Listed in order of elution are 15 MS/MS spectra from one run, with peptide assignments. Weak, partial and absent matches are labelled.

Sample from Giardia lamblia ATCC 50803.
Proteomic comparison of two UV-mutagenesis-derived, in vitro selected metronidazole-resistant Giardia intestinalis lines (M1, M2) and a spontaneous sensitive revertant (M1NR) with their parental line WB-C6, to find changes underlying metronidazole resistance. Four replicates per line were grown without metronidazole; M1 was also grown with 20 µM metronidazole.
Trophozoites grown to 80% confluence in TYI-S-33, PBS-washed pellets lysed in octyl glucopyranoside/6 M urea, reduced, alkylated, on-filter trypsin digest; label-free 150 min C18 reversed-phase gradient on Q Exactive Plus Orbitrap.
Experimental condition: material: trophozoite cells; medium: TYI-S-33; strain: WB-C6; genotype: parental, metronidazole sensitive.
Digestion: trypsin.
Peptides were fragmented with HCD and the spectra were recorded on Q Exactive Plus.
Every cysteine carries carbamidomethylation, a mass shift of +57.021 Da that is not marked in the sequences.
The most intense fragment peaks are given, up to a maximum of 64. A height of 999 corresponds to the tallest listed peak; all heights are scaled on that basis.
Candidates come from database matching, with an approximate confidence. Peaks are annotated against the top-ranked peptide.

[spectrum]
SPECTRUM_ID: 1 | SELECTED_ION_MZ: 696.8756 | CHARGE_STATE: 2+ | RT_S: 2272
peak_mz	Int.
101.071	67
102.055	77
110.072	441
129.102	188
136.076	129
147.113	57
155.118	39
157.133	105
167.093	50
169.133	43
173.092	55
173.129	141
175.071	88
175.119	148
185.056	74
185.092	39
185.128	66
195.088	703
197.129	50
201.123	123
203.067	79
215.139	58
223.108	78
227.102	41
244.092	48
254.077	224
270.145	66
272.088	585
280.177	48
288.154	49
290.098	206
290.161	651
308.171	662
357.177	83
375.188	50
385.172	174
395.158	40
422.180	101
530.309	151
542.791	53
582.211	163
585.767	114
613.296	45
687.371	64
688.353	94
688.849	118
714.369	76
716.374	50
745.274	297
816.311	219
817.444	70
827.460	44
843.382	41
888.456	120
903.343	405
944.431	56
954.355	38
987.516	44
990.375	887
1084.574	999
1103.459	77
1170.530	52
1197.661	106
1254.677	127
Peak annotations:
175.119,y1
530.309,y4
716.374,y6
888.456,y8
987.516,y9
1084.574,y10
542.791,y10^2
1197.661,y11
1254.677,y12
195.088,b2
308.171,b3
290.161,b3-H2O
167.093,a2
280.177,a3
687.371,precursor-H2O^2
169.133,PV-CO internal
173.092,AT internal
197.129,PV internal
244.092,DQ internal
357.177,DQI internal
101.071,immonium Q
110.072,immonium H
Best candidate: HGLPVATADQINR selected as M+1
Confidence in the match: secure
Theoretical neutral mass: 1390.7317 Da | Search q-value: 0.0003 | Protein's organism: Giardia intestinalis | Neutral mass: 1391.737 Da (M+1 peak)

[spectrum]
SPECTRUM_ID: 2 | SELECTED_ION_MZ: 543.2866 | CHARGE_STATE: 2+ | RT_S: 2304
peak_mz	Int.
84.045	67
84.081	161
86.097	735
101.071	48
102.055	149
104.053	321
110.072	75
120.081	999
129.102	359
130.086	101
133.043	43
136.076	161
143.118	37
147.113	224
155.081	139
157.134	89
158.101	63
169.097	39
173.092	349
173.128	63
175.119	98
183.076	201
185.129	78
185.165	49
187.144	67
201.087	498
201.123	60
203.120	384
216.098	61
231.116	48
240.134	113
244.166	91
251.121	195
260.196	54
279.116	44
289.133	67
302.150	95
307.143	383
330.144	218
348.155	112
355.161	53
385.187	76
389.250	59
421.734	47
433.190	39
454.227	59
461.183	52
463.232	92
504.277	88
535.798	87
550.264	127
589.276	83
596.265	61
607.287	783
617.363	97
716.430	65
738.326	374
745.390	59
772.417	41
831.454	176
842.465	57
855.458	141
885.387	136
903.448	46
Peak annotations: -
Best candidate: unknown
Neutral mass: 1084.559 Da

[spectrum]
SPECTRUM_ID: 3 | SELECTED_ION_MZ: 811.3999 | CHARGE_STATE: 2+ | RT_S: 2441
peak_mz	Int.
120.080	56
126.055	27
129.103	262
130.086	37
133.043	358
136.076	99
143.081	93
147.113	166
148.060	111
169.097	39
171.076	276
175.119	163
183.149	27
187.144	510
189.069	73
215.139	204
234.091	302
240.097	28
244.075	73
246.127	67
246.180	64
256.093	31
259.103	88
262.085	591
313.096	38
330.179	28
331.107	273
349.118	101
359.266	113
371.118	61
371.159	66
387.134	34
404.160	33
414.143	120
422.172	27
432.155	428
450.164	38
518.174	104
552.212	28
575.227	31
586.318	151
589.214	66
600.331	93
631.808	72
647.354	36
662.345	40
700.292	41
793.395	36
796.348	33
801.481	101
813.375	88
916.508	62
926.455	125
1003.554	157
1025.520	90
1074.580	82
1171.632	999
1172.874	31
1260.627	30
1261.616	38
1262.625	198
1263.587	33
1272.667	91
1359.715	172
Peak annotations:
147.113,y1
246.180,y2
359.266,y3
801.481,y8
916.508,y9
1074.580,y11
1171.632,y12
586.318,y12^2
1272.667,y13
1359.715,y14
262.085,b2
349.118,b3
450.164,b4
129.103,y1-H2O
130.086,y1-NH3
244.075,b2-H2O
331.107,b3-H2O
432.155,b4-H2O
133.043,a1
234.091,a2
422.172,a4
169.097,PA internal
259.103,SGN internal
371.159,PASD internal
Best candidate: CTSTPASDSGNAIIVK selected as M+1
Confidence in the match: secure
Theoretical neutral mass: 1619.7825 Da | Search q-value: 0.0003 | Protein's organism: Giardia intestinalis | Neutral mass: 1620.785 Da (M+1 peak)

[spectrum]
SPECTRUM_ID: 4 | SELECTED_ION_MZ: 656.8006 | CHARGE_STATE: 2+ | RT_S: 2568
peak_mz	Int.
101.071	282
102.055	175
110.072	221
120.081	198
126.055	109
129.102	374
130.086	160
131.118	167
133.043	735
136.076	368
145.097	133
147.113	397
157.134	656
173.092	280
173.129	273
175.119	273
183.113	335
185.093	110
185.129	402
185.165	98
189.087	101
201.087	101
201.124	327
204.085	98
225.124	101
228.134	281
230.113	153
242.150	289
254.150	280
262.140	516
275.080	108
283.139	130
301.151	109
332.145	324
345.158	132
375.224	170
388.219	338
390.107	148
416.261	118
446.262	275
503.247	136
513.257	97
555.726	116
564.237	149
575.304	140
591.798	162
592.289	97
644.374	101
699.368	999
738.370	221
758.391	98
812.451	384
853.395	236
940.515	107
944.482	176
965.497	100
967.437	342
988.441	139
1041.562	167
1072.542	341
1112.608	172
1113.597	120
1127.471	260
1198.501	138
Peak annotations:
147.113,y1
262.140,y2
375.224,y3
446.262,y4
575.304,y5
738.370,y6
853.395,y7
967.437,y8
1127.471,y9
564.237,y9^2
1198.501,y10
185.129,b2
345.158,b3
129.102,y1-H2O
130.086,y1-NH3
555.726,y9-NH3^2
157.134,a2
390.107,CND internal
102.055,immonium E
133.043,immonium C(cam)
136.076,immonium Y
Best candidate: LACNDYEAIDK selected as M+1
Confidence in the match: secure
Theoretical neutral mass: 1310.5813 Da | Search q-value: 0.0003 | Protein's organism: Giardia intestinalis | Neutral mass: 1311.587 Da (M+1 peak)

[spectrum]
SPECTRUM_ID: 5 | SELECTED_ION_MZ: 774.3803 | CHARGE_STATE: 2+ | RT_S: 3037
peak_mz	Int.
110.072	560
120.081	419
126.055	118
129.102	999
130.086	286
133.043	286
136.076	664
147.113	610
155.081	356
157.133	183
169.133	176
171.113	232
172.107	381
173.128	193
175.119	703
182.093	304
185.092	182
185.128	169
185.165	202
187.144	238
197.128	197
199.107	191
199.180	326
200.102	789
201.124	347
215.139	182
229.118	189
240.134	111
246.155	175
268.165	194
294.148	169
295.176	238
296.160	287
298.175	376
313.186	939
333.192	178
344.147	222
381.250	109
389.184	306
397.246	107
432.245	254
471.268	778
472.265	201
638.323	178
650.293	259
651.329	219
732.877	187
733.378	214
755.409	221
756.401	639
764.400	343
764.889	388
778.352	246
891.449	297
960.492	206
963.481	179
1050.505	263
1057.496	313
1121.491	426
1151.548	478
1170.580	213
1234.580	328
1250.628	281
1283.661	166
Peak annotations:
147.113,y1
294.148,y2
650.293,y5
778.352,y6
891.449,y7
1121.491,y9
1234.580,y10
200.102,b2
313.186,b3
129.102,y1-H2O
130.086,y1-NH3
1057.496,y9-CH4SO
1170.580,y10-CH4SO
1283.661,y11-CH4SO
182.093,b2-H2O
295.176,b3-H2O
296.160,b3-NH3
638.323,b6-H2O
172.107,a2
764.889,precursor-H2O^2
344.147,IDD internal
Best candidate: QAIIDDLQNQNM(ox)K selected as M+1
Confidence in the match: secure
Theoretical neutral mass: 1545.7457 Da | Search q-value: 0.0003 | Protein's organism: Giardia intestinalis | Neutral mass: 1546.746 Da (M+1 peak)

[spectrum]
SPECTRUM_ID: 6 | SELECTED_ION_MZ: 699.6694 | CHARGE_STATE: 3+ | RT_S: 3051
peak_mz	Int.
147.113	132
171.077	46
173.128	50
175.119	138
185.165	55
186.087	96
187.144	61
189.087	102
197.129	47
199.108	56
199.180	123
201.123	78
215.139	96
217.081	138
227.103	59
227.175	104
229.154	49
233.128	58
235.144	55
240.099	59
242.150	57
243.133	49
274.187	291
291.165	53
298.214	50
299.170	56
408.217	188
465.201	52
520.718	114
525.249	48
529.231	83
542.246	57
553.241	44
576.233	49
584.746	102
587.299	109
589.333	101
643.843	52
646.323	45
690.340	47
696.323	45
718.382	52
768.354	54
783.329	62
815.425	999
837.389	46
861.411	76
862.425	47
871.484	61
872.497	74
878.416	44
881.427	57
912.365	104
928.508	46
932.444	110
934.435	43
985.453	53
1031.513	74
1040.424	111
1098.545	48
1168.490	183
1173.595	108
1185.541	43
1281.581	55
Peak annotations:
175.119,y1
274.187,y2
589.333,y5
718.382,y6
815.425,y7
408.217,y7^2
928.508,y8
217.081,b2
553.241,b5
783.329,b7
912.365,b8
1040.424,b9
520.718,b9^2
1168.490,b10
584.746,b10^2
1281.581,b11
576.233,b10-NH3^2
189.087,a2
173.128,SL-CO internal
199.108,PE-CO internal
201.123,SL internal
227.103,PE internal
242.150,QI internal
542.246,PESLD internal
Best candidate: SEAQHTEEQQIPESLDVR selected as M+1
Confidence in the match: secure
Theoretical neutral mass: 2094.9818 Da | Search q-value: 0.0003 | Protein's organism: Giardia intestinalis | Neutral mass: 2095.986 Da (M+1 peak)

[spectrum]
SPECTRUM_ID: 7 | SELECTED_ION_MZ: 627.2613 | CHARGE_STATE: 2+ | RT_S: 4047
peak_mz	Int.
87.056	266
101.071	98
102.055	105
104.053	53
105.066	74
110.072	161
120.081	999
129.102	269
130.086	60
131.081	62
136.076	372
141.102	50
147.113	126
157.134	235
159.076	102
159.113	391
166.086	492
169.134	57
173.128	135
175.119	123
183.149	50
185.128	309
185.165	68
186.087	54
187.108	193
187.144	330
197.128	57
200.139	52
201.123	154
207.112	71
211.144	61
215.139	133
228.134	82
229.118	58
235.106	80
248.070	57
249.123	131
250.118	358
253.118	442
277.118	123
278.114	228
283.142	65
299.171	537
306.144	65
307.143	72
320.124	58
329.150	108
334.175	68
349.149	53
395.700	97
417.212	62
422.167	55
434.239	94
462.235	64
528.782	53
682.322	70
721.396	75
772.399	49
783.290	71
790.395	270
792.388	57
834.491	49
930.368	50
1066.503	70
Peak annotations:
166.086,y1
253.118,y2
248.070,b2
783.290,b6
930.368,b7
235.106,y2-H2O
306.144,y3-H2O
102.055,immonium E
120.081,immonium F
136.076,immonium Y
Best candidate: SCKDEYFASF
Confidence in the match: secure
Theoretical neutral mass: 1252.5070 Da | Precursor error: +0.8 ppm | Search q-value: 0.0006 | Protein's organism: Giardia intestinalis | Neutral mass: 1252.508 Da

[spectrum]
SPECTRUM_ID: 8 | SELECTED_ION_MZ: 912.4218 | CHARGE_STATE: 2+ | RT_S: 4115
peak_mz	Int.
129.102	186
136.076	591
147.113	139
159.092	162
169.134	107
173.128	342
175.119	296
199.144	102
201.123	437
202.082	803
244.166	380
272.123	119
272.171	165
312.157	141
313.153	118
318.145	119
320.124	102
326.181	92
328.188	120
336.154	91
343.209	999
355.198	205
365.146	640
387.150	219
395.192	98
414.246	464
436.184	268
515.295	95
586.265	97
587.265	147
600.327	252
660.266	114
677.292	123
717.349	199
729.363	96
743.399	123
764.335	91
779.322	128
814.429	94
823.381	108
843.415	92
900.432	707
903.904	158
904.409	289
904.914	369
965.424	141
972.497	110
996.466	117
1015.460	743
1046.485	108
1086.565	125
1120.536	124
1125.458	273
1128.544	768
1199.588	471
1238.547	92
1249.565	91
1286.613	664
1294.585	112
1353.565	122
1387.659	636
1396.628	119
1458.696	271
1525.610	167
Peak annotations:
175.119,y1
343.209,y3
414.246,y4
600.327,y5
729.363,y6
843.415,y7
900.432,y8
1015.460,y9
1128.544,y10
1199.588,y11
1286.613,y12
1387.659,y13
1458.696,y14
202.082,b2
365.146,b3
436.184,b4
326.181,y3-NH3
677.292,b7-H2O
318.145,YAT-H2O internal
336.154,YAT internal
136.076,immonium Y
159.092,immonium W
Best candidate: SNYATSALDGNEWAPAR selected as M+1
Confidence in the match: secure
Theoretical neutral mass: 1821.8282 Da | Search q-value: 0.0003 | Protein's organism: Giardia intestinalis | Neutral mass: 1822.829 Da (M+1 peak)

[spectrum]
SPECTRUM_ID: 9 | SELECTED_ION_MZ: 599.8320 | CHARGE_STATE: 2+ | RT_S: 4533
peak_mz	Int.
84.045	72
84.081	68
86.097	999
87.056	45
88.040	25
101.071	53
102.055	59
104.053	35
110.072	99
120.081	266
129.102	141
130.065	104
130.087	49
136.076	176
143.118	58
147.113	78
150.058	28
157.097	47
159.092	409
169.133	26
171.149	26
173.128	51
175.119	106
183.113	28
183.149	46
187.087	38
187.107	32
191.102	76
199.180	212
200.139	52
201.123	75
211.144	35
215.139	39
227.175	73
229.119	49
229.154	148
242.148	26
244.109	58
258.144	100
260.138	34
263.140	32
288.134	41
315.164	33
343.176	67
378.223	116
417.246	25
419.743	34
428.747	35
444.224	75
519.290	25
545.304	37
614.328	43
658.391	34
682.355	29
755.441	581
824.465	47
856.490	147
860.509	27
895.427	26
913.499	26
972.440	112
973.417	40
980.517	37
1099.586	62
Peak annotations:
175.119,y1
417.246,y3
545.304,y4
658.391,y5
755.441,y6
378.223,y6^2
856.490,y7
428.747,y7^2
1099.586,y9
157.097,b2
343.176,b3
444.224,b4
419.743,y7-H2O^2
129.102,a2
183.149,PL-CO internal
211.144,PL internal
242.148,LQ internal
244.109,GW internal
260.138,WT-CO internal
288.134,WT internal
84.045,immonium E-H2O
86.097,immonium L/I
101.071,immonium Q
102.055,immonium E
159.092,immonium W
Best candidate: VGWTPLQLER
Confidence in the match: secure
Theoretical neutral mass: 1197.6506 Da | Precursor error: -1.0 ppm | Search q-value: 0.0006 | Protein's organism: Giardia intestinalis | Neutral mass: 1197.649 Da

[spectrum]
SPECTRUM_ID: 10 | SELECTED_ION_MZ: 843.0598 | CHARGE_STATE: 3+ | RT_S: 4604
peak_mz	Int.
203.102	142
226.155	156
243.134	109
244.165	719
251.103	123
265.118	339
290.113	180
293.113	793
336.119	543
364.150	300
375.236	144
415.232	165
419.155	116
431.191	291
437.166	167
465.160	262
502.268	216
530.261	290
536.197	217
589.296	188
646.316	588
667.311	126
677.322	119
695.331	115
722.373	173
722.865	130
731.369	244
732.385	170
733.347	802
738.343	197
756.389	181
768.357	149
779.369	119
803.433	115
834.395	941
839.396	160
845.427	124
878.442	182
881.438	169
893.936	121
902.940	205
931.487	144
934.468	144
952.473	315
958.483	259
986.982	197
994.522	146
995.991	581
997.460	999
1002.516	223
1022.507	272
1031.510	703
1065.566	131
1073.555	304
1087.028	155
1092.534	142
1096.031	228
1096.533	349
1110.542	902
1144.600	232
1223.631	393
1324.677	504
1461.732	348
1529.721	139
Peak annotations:
244.165,y2
415.232,y4
502.268,y5
589.296,y6
646.316,y7
733.347,y8
834.395,y9
997.460,y10
1110.542,y11
1223.631,y12
1324.677,y13
1461.732,y14
731.369,y14^2
845.427,y16^2
902.940,y17^2
952.473,y18^2
995.991,y19^2
1031.510,y20^2
1096.031,y21^2
336.119,b3
465.160,b4
536.197,b5
1529.721,b14
226.155,y2-H2O
1092.534,y11-H2O
722.373,y14-H2O^2
722.865,y14-NH3^2
893.936,y17-H2O^2
986.982,y19-H2O^2
1022.507,y20-H2O^2
1087.028,y21-H2O^2
437.166,a4
265.118,YT internal
293.113,YE internal
364.150,YEA internal
1096.533,y21^2+i
Best candidate: GDYEASVDEVHTILYTSGSSGNPK selected as M+1
Confidence in the match: secure
Theoretical neutral mass: 2525.1558 Da | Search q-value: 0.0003 | Protein's organism: Giardia intestinalis | Neutral mass: 2526.158 Da (M+1 peak)

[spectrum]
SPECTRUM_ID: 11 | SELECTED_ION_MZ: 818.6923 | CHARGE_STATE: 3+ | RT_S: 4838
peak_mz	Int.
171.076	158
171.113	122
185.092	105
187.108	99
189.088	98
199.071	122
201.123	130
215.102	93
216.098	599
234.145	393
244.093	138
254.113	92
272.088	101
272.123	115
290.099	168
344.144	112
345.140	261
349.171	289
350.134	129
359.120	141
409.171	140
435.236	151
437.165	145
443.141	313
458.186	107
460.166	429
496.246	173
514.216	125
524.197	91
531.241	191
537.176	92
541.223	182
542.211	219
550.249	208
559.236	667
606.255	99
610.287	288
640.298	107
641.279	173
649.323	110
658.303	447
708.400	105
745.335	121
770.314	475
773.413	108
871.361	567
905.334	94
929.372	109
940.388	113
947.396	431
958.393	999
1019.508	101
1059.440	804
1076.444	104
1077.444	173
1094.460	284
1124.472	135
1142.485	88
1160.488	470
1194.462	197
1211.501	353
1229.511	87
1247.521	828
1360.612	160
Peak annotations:
234.145,y2
349.171,y3
610.287,y5
770.314,y6
871.361,y7
958.393,y8
1059.440,y9
1160.488,y10
1247.521,y11
1360.612,y12
216.098,b2
345.140,b3
460.166,b4
559.236,b5
658.303,b6
745.335,b7
947.396,b9
1094.460,b10
940.388,y8-H2O
1142.485,y10-H2O
1229.511,y11-H2O
199.071,b2-NH3
443.141,b4-NH3
541.223,b5-H2O
542.211,b5-NH3
640.298,b6-H2O
641.279,b6-NH3
1076.444,b10-H2O
1077.444,b10-NH3
531.241,a5
171.076,ST-H2O internal
187.108,VS internal
189.088,ST internal
201.123,LS internal
215.102,DV internal
244.093,NE internal
272.088,SSD-H2O internal
290.099,SSD internal
344.144,EDV internal
350.134,SDF internal
359.120,NED internal
437.165,SSDF internal
458.186,NEDV internal
537.176,CNFD internal
Best candidate: TNEDVVSSDFLSTTSTCNFDSK
Confidence in the match: secure
Theoretical neutral mass: 2453.0540 Da | Precursor error: +0.4 ppm | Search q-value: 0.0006 | Neutral mass: 2453.055 Da

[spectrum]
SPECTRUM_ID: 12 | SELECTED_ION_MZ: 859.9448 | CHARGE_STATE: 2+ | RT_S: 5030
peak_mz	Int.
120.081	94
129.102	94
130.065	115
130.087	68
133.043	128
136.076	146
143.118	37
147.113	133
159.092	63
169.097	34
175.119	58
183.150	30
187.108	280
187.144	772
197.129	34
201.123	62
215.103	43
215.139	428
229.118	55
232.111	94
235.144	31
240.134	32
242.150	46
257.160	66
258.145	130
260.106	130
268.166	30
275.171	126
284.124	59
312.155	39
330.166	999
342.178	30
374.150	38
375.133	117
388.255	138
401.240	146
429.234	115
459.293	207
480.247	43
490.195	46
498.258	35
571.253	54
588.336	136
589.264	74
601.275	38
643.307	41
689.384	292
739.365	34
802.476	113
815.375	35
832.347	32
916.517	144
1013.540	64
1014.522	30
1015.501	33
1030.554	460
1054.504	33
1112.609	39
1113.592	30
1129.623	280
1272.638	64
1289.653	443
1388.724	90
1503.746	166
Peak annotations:
147.113,y1
275.171,y2
388.255,y3
459.293,y4
588.336,y5
689.384,y6
916.517,y8
1030.554,y9
1129.623,y10
1289.653,y11
1388.724,y12
1503.746,y13
215.139,b2
330.166,b3
429.234,b4
589.264,b5
129.102,y1-H2O
130.087,y1-NH3
257.160,y2-H2O
258.145,y2-NH3
1272.638,y11-NH3
197.129,b2-H2O
312.155,b3-H2O
571.253,b5-H2O
187.144,a2
401.240,a4
187.108,DV-CO internal
201.123,LD-CO internal
215.103,DV internal
229.118,LD internal
232.111,VC-CO internal
242.150,LQ internal
260.106,VC internal
342.178,NNL internal
374.150,CVN internal
375.133,DVC internal
133.043,immonium C(cam)
Best candidate: TLDVCVNNLTEALQK selected as M+1
Confidence in the match: secure
Theoretical neutral mass: 1716.8716 Da | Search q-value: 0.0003 | Protein's organism: Giardia intestinalis | Neutral mass: 1717.875 Da (M+1 peak)

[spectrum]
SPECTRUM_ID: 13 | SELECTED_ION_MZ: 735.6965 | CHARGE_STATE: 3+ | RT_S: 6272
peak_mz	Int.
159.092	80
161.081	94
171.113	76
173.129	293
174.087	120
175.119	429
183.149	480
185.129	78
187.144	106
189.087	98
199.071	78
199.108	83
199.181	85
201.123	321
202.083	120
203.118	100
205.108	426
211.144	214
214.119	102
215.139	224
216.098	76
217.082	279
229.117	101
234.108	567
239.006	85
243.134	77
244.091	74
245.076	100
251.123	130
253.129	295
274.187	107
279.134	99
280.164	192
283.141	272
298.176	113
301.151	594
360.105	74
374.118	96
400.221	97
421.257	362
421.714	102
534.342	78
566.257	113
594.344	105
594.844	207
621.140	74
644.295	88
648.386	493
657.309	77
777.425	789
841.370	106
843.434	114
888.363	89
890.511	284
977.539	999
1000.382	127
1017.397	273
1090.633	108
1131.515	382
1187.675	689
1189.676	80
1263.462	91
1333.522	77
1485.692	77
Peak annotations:
175.119,y1
274.187,y2
421.257,y3
534.342,y4
648.386,y5
777.425,y6
890.511,y7
977.539,y8
1090.633,y9
1187.675,y10
594.344,y10^2
202.083,b2
301.151,b3
400.221,b4
644.295,b6
888.363,b8
1017.397,b9
283.141,b3-H2O
1000.382,b9-NH3
174.087,a2
173.129,LS-CO internal
183.149,PL-CO internal
201.123,LS internal
211.144,PL internal
215.139,LE-CO internal
216.098,EN-CO internal
217.082,DE-CO internal
243.134,LE internal
244.091,EN internal
245.076,DE internal
280.164,PLS-H2O internal
298.176,PLS internal
360.105,DED internal
374.118,EDE internal
594.844,y10^2+i
Best candidate: NSVVDEDEEPLSLENIFVR selected as M+1
Confidence in the match: secure
Theoretical neutral mass: 2203.0645 Da | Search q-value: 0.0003 | Protein's organism: Giardia intestinalis | Neutral mass: 2204.068 Da (M+1 peak)

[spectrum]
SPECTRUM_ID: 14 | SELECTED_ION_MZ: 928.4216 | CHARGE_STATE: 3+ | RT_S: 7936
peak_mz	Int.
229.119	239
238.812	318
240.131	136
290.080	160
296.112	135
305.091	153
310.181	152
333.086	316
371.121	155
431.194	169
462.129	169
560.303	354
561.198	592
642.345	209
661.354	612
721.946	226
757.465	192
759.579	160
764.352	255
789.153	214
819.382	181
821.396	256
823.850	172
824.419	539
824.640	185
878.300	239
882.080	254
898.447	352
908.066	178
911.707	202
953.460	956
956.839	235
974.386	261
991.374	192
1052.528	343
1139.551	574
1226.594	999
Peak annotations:
560.303,y5
661.354,y6
824.419,y7
953.460,y8
1052.528,y9
1139.551,y10
1226.594,y11
333.086,b3
462.129,b4
561.198,b5
878.300,b8
991.374,b9
305.091,a3
229.119,EV internal
290.080,CE internal
431.194,MDAI internal
Best candidate: DGCEVMDAIYSTTISSVEYTANDLK selected as M+1
Confidence in the match: secure
Theoretical neutral mass: 2781.2361 Da | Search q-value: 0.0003 | Protein's organism: Giardia intestinalis | Neutral mass: 2782.243 Da (M+1 peak)

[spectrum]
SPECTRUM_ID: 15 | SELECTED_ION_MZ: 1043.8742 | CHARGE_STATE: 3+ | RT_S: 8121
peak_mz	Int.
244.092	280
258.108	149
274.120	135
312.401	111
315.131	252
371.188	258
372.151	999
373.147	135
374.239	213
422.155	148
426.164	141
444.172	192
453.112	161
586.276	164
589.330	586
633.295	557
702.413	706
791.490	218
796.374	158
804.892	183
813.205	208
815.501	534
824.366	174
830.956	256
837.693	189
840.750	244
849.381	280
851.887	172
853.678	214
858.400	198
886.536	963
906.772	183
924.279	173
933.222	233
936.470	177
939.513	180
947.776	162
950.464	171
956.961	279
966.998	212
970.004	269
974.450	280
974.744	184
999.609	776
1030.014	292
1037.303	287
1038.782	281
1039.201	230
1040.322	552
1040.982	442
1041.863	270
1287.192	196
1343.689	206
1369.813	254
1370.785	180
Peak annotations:
374.239,y3
589.330,y5
702.413,y6
815.501,y7
886.536,y8
999.609,y9
1369.813,y12
444.172,b5
426.164,b5-H2O
258.108,EGA internal
Best candidate: ADEGALEDVLDKDM(ox)QIQELLAIISQLNK selected as M+1
Confidence in the match: probable
Theoretical neutral mass: 3127.5959 Da | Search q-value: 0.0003 | Protein's organism: Giardia intestinalis | Neutral mass: 3128.601 Da (M+1 peak)